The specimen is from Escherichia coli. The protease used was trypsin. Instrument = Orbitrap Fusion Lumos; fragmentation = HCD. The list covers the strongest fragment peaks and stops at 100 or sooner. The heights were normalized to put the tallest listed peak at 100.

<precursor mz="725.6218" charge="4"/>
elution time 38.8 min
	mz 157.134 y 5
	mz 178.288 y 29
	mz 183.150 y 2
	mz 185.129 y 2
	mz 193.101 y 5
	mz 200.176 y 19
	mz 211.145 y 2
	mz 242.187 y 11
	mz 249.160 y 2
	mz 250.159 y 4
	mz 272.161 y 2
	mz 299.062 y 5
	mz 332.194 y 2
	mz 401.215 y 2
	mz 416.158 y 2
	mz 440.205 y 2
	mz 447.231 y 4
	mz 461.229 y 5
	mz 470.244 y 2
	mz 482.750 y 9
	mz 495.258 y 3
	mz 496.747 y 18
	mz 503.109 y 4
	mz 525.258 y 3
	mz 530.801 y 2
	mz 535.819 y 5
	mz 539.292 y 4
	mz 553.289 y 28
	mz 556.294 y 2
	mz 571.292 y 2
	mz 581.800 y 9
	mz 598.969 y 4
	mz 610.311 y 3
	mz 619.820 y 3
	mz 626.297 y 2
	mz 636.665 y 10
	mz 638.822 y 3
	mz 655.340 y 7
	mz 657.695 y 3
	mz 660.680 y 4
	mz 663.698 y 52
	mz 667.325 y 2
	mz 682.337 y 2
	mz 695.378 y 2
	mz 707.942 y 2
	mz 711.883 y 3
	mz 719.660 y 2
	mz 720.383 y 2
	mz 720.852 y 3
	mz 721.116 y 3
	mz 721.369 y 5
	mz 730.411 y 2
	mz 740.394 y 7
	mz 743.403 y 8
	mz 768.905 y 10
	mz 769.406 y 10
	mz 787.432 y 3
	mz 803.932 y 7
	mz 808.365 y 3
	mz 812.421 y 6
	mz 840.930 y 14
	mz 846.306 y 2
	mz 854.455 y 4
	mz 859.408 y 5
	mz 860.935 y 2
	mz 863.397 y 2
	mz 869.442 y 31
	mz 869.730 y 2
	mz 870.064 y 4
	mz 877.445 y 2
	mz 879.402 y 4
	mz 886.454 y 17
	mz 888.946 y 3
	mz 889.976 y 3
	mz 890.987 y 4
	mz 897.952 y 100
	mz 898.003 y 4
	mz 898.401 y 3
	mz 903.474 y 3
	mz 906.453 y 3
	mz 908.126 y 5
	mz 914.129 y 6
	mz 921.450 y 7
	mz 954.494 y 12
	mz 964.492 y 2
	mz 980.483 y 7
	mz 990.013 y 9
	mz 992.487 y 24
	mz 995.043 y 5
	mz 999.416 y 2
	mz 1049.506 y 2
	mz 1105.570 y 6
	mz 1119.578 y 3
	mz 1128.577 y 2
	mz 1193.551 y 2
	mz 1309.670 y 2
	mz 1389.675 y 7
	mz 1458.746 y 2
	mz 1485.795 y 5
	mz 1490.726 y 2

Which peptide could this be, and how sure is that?
TKHYDYIAIGGGSGGIASINRAAMYGQK, 0.99

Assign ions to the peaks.
IA-CO internal 157.134 | IA internal 185.129 | IAS internal 272.161 | y3 332.194 | HYD internal 416.158 | b7(2+) 461.229 | y4 495.258 | b8(2+) 496.747 | b9(2+) 553.289 | b10(2+) 581.800 | y19(3+) 598.969 | b11(2+) 610.311 | y11(2+) 619.820 | y5 626.297 | y20(3+) 636.665 | b12(2+) 638.822 | y12(2+) 655.340 | b13(2+) 682.337 | y13(2+) 711.883 | precursor-H2O(4+) 721.116 | precursor-NH3(4+) 721.369 | y14(2+) 740.394 | y15(2+) 768.905 | y15(2+) iso1 769.406 | b6 808.365 | y16(2+) 812.421 | y17(2+) 840.930 | y18-NH3(2+) 860.935 | y18(2+) 869.442 | y19-H2O(2+) 888.946 | y19(2+) 897.952 | b7 921.450 | y20(2+) 954.494 | a8 964.492 | y21(2+) 990.013 | b8 992.487 | b9 1105.570 | y23-NH3(2+) 1119.578 | b23-H2O(2+) 1128.577 | y12 1309.670